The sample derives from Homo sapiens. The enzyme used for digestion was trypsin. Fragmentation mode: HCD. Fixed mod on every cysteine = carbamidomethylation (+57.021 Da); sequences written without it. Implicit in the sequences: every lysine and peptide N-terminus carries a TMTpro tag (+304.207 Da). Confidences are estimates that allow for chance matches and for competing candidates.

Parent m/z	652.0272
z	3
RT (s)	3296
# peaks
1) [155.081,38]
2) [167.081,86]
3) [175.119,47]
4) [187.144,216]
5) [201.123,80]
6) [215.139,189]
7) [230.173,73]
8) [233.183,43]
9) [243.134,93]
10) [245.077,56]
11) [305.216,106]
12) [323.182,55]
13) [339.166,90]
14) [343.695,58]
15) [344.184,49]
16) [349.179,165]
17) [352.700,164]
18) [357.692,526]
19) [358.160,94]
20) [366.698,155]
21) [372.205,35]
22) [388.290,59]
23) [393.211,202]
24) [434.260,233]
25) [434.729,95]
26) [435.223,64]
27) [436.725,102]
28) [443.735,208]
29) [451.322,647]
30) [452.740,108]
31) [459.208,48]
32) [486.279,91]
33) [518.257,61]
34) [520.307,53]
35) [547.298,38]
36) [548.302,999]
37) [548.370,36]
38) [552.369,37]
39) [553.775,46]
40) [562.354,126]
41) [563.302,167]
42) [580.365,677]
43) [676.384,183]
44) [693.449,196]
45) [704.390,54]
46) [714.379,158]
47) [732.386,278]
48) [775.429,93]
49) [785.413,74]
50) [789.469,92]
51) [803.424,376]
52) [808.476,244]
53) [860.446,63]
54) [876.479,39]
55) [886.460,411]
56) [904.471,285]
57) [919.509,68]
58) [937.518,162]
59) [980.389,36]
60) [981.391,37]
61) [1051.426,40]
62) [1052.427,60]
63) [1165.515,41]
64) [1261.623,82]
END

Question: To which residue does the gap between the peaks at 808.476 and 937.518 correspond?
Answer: The match is glutamate (E): gap 129.042, residue mass 129.043.

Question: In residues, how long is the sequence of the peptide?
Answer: It contains 12 residues.

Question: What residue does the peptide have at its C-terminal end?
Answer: Lysine, K.

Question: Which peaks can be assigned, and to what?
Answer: 451.322 (y1) | 580.365 (y2) | 693.449 (y3) | 808.476 (y4) | 937.518 (y5) | 434.260 (b1) | 548.302 (b2) | 732.386 (b4) | 803.424 (b5) | 904.471 (b6) | 1261.623 (b9) | 562.354 (y2-H2O) | 919.509 (y5-H2O) | 714.379 (b4-H2O) | 785.413 (b5-H2O) | 886.460 (b6-H2O) | 520.307 (a2) | 704.390 (a4) | 775.429 (a5) | 876.479 (a6) | 187.144 (TL-CO internal) | 215.139 (TL internal) | 243.134 (LE internal) | 245.077 (ED internal) | 344.184 (TLE internal) | 358.160 (LED internal) | 459.208 (TLED internal) | 305.216 (intact tag)

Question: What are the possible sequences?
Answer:
* ENPSATLEDLEK (secure, 99%)

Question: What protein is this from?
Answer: Regulator of nonsense transcripts 1 (UPF1, Q92900), residues 271 to 282.

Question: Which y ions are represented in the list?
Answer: y1, y2, y3, y4 and y5.

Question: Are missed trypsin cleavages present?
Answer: The peptide contains none.

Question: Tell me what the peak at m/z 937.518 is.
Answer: Peak at m/z 937.518, assigned y5: the last 5 residues (EDLEK), charge 1+.